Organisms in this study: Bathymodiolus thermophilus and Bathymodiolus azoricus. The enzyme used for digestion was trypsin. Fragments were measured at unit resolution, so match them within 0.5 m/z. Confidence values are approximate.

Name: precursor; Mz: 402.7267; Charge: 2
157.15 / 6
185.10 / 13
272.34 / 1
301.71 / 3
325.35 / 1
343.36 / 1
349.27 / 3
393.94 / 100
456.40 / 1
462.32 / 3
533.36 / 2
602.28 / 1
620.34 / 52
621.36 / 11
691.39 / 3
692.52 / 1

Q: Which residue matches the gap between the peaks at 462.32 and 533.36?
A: A residue mass of 71.04, that of alanine (A), matches the observed gap of 71.04.

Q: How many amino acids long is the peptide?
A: Residue count: 8.

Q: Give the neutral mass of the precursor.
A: That works out to 803.439 Da: (m/z − 1.00728) × 2.

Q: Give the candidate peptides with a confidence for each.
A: LASAISDK
Probability correct: 0.99

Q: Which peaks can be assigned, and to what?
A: 157.15 = a2, 185.10 = b2, 301.71 = y6-H2O^2+, 325.35 = b4-H2O, 349.27 = y3, 393.94 = p-H2O^2+, 456.40 = b5, 462.32 = y4, 533.36 = y5, 620.34 = y6, 621.36 = y6 13C, 691.39 = y7, 692.52 = y7 13C

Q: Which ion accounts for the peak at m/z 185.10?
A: Ion: b2. m/z: 185.10. Corresponds to the first 2 residues (LA), charge 1+.

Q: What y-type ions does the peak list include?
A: y3, y4, y5, y6 and y7.

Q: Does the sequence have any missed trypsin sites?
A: None.